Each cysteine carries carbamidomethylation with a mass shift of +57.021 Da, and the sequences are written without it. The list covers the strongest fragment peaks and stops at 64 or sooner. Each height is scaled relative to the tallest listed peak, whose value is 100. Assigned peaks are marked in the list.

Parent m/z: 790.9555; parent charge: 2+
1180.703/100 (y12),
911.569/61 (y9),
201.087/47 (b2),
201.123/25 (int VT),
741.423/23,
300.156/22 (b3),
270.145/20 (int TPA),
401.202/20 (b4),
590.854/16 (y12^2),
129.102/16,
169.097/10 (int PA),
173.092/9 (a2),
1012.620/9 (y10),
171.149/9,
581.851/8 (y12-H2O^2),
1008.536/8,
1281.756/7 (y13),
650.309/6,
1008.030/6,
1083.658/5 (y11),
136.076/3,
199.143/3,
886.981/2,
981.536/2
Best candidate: AEVTPATPALLAALSR (prob. 0.90)
PTMs: none | Bonds covered: 6 of 15 | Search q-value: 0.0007 | Species: Pseudomonas putida | Neutral mass: 1579.896 Da | Residues the ladder does not order: A1-E2, P8-R16

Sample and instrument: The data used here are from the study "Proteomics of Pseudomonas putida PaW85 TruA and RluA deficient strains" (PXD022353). Sample: Pseudomonas putida KT2440. Proteolysis: trypsin. The peptides were measured on LTQ Orbitrap XL.